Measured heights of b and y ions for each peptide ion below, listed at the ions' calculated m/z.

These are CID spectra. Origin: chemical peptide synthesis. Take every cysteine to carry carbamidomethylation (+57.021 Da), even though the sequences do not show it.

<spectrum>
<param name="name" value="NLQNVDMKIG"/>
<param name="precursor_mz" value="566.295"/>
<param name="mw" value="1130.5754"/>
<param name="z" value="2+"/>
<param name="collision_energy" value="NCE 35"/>
<productMz>189.123 228.134 317.218 356.193 448.259 452.731 470.236 472.237 509.273 528.779 662.354 684.331 776.397 815.372 904.456 943.467</productMz>
<relInt>29 8 17 8 12 21 12 100 25 62 4 8 21 17 21 62</relInt>
<ann>"y2" "b2" "y3" "b3" "y4" "y8++" "b4" "b8++" "y9++" "b9++" "y6" "b6" "y7" "b7" "y8" "b8"</ann>
</spectrum>

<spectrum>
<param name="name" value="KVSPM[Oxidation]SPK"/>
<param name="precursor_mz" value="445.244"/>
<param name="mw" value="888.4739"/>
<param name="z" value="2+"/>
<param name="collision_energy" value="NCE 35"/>
<productMz>228.171 244.166 288.147 315.203 331.198 331.663 372.191 381.197 412.255 478.233 559.291 575.286 646.323 662.318 743.376 761.386</productMz>
<relInt>14 14 3 5 5 8 5 8 11 5 8 24 5 100 8 86</relInt>
<ann>"b2" "y2" "y5++" "b3" "y3" "y6++" "b7++" "y7++" "b4" "y4" "b5" "y5" "b6" "y6" "b7" "y7"</ann>
</spectrum>

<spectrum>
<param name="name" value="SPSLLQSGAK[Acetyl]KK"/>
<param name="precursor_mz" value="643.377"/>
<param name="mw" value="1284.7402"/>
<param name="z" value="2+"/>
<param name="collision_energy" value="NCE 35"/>
<productMz>185.092 272.124 275.208 385.208 394.735 445.313 451.277 498.292 507.819 516.350 551.335 570.325 573.372 599.861 626.351 660.404 713.383 770.404 788.462 841.441 901.547 1011.547 1014.631 1101.663 1139.642</productMz>
<relInt>4 8 13 16 4 17 10 36 25 50 71 5 42 32 38 86 11 45 95 8 100 32 26 25 38</relInt>
<ann>"b2" "b3" "y2" "b4" "y7++" "y3" "y8++" "b5" "y9++" "y4" "y10++" "b11++" "y5" "y11++" "b6" "y6" "b7" "b8" "y7" "b9" "y8" "b10" "y9" "y10" "b11"</ann>
</spectrum>

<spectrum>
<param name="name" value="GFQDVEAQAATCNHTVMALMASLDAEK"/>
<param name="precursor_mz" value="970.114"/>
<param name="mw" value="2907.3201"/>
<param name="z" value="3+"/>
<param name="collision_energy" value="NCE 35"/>
<productMz>333.156 347.193 448.183 462.219 524.771 547.251 575.304 662.336 676.294 733.373 747.331 758.879 765.326 815.849 864.413 865.384 875.389 895.915 930.904 946.427 977.497 981.958 1017.464 1022.964 1048.534 1081.506 1088.485 1117.024 1118.511 1124.003 1167.519 1179.575 1181.545 1224.061 1231.080 1278.643 1281.575 1288.593 1352.622 1379.691</productMz>
<relInt>1 1 4 7 2 12 4 18 7 19 9 3 2 13 22 30 10 9 12 61 9 24 54 25 11 27 16 55 16 25 12 28 100 8 20 6 8 36 6 2</relInt>
<ann>"b3" "y3" "b4" "y4" "y10++" "b5" "y5" "y6" "b6" "y7" "b7" "y14++" "b14++" "b15++" "y8" "b16++" "b8" "y16++" "b17++" "b9" "y9" "y18++" "b10" "b19++" "y10" "y20++" "b20++" "y21++" "b11" "b21++" "b22++" "y11" "y22++" "b23++" "y23++" "y12" "b24++" "y24++" "y25++" "y13"</ann>
</spectrum>

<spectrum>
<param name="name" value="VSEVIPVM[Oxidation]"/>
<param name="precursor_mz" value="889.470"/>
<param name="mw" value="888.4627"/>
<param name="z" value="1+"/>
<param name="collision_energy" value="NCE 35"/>
<productMz>265.122 316.150 362.174 415.219 475.258 528.303 574.327 625.356 724.424</productMz>
<relInt>1 2 100 2 7 8 2 3 13</relInt>
<ann>"y2" "b3" "y3" "b4" "y4" "b5" "y5" "b6" "b7"</ann>
</spectrum>

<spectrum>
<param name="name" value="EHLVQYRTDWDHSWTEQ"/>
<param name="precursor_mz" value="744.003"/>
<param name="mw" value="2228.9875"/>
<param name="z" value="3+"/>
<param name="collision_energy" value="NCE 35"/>
<productMz>240.134 267.109 276.119 377.167 380.193 479.261 514.270 563.246 571.783 602.239 607.320 650.278 652.763 664.823 722.336 730.813 770.383 787.337 790.866 812.345 834.382 876.374 902.364 926.484 927.421 977.945 982.450 1042.466 1050.980 1088.443 1142.559</productMz>
<relInt>2 7 5 5 14 2 2 25 9 2 9 7 7 7 18 7 5 7 7 30 14 39 5 73 36 14 93 100 2 11 2</relInt>
<ann>"b4++" "b2" "y2" "y3" "b3" "b4" "b8++" "y4" "b9++" "y9++" "b5" "y5" "y10++" "b10++" "b11++" "y11++" "b6" "y6" "b12++" "y12++" "b13++" "y13++" "y7" "b7" "b14++" "b15++" "y15++" "b16++" "y16++" "y8" "b9"</ann>
</spectrum>

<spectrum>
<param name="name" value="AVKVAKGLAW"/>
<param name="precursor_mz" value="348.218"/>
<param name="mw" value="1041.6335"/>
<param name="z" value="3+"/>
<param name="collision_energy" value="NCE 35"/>
<productMz>171.113 205.097 235.160 276.134 299.208 327.719 372.724 384.261 398.276 419.779 436.771 446.240 469.313 486.305 574.335 597.408</productMz>
<relInt>22 74 3 13 10 3 3 19 7 100 20 1 41 7 1 6</relInt>
<ann>"b2" "y1" "b5++" "y2" "b3" "b7++" "y7++" "b8++" "b4" "b9++" "y8++" "y4" "b5" "y9++" "y5" "b6"</ann>
</spectrum>

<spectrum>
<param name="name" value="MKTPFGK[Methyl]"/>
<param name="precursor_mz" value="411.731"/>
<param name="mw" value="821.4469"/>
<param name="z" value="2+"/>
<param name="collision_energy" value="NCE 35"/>
<productMz>229.625 260.143 346.211 361.190 365.218 462.271 563.319 691.414</productMz>
<relInt>1 39 8 16 3 39 100 12</relInt>
<ann>"b4++" "b2" "y6++" "b3" "y3" "y4" "y5" "y6"</ann>
</spectrum>

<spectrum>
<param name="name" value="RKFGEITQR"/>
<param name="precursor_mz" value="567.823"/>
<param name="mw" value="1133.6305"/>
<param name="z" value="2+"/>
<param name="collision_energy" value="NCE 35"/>
<productMz>175.119 285.203 303.178 352.190 404.225 416.737 425.725 480.767 489.293 517.309 618.336 703.373 731.420 832.468 850.442 960.526 978.537</productMz>
<relInt>47 6 6 12 18 6 6 18 41 100 100 35 35 18 88 71 94</relInt>
<ann>"y1" "b2" "y2" "y6++" "y3" "b7++" "y7++" "b8++" "b4" "y4" "b5" "y6" "b6" "b7" "y7" "b8" "y8"</ann>
</spectrum>

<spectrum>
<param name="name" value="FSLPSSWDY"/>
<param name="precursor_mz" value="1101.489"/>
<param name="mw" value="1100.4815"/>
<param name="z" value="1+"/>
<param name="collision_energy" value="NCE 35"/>
<productMz>570.219 619.309 754.304 805.388 867.388 920.415</productMz>
<relInt>1 3 100 10 23 21</relInt>
<ann>"y4" "b6" "y6" "b7" "y7" "b8"</ann>
</spectrum>

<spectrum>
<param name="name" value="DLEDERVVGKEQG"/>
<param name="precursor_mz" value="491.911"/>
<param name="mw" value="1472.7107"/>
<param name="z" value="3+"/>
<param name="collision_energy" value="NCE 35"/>
<productMz>229.118 309.166 358.161 358.701 379.669 429.204 436.751 461.235 473.188 478.738 501.272 518.257 558.786 602.230 617.325 623.307 635.817 679.849 699.847 716.394 758.332 857.400</productMz>
<relInt>20 5 5 2 4 12 5 4 25 16 15 25 42 2 15 100 1 1 4 2 2 6</relInt>
<ann>"b2" "y6++" "b3" "y7++" "b6++" "b7++" "y8++" "y4" "b4" "b8++" "y9++" "y5" "y10++" "b5" "y6" "y11++" "b11++" "y12++" "b12++" "y7" "b6" "b7"</ann>
</spectrum>

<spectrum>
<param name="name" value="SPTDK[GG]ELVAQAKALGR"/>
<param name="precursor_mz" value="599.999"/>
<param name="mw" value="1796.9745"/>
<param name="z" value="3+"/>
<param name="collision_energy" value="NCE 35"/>
<productMz>175.119 185.092 232.140 272.682 286.140 308.200 322.156 345.224 372.230 401.167 407.748 416.262 443.219 457.283 492.753 513.825 528.272 544.357 578.346 592.301 615.394 643.305 691.867 699.415 727.386 743.452 756.928 772.347 783.928 807.452 812.439 814.489 855.979 885.431 913.558 984.500 1026.642 1055.537 1183.595 1254.632</productMz>
<relInt>1 6 4 10 6 4 1 10 13 14 44 37 6 25 7 27 10 39 56 23 27 11 10 76 6 18 51 15 7 100 7 21 3 10 7 8 6 6 1 3</relInt>
<ann>"y1" "b2" "y2" "y5++" "b3" "y6++" "b5++" "y3" "y7++" "b4" "y8++" "y4" "b7++" "y9++" "b8++" "y10++" "b9++" "y5" "y11++" "b10++" "y6" "b5" "b12++" "y12++" "b13++" "y7" "y13++" "b6" "b14++" "y14++" "b15++" "y8" "y15++" "b7" "y9" "b8" "y10" "b9" "b10" "b11"</ann>
</spectrum>

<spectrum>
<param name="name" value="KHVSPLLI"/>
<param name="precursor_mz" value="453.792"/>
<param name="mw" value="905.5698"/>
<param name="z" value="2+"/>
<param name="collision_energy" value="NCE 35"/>
<productMz>132.102 245.186 266.161 331.703 358.270 365.230 388.245 542.355 641.423 662.398 775.482 778.482</productMz>
<relInt>3 10 3 3 2 19 100 16 2 17 28 1</relInt>
<ann>"y1" "y2" "b2" "b6++" "y3" "b3" "b7++" "y5" "y6" "b6" "b7" "y7"</ann>
</spectrum>

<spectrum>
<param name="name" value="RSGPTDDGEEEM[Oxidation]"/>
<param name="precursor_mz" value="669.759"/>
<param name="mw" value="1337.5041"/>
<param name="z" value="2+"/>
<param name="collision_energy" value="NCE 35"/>
<productMz>244.140 295.096 301.162 398.215 424.138 458.194 499.262 522.715 553.181 587.236 610.202 614.289 725.229 729.316 786.338 840.256 915.380 1038.357 1044.423 1095.378 1173.465</productMz>
<relInt>7 20 4 1 12 2 27 9 6 24 25 46 17 35 12 15 76 6 80 7 100</relInt>
<ann>"b2" "y2" "b3" "b4" "y3" "b9++" "b5" "b10++" "y4" "b11++" "y5" "b6" "y6" "b7" "b8" "y7" "b9" "y9" "b10" "y10" "b11"</ann>
</spectrum>